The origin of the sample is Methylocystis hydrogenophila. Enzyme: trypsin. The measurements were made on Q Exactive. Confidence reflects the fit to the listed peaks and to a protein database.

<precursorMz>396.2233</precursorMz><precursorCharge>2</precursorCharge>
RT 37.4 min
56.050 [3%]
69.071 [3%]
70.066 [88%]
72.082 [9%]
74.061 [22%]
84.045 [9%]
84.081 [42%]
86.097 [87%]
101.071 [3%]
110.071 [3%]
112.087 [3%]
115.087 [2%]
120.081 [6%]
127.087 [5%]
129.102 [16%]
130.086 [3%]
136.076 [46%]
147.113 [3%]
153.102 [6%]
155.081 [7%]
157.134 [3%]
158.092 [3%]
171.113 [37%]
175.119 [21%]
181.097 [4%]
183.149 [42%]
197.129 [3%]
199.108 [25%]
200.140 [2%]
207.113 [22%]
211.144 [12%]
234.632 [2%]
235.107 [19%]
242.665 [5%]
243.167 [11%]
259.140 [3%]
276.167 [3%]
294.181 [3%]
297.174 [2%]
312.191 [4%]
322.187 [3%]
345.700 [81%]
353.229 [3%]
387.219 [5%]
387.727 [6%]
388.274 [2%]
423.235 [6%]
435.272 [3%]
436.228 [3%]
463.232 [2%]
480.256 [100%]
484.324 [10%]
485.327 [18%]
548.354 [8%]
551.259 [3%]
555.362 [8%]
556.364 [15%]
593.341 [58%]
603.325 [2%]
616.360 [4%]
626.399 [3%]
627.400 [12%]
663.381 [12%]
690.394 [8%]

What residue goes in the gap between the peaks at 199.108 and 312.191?
The observed gap, 113.083, agrees with the residue mass of leucine or isoleucine (L/I), 113.084.

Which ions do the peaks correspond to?
ion	m/z
y4	480.256
imm P	70.066
imm L/I	86.097
y6^2	345.700
y5	593.341
int PI-CO	183.149
a2	171.113
b2	199.108
a1	74.061
y1	175.119
int PI	211.144
y6	690.394
y3	423.235
imm F	120.081
precursor-H2O^2	387.219
b2-H2O	181.097
b3	312.191
b3-H2O	294.181
y2-NH3	259.140
y2	276.167
y1-NH3	158.092
imm R-NH3	112.087
y5^2	297.174
y4-NH3	463.232

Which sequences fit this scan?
{"TPIGFTR": "99%"}

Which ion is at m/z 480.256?
That peak, m/z 480.256, is y4: the last 4 residues (GFTR), charge 1+.

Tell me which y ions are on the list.
y1, y2, y3, y4, y5 and y6.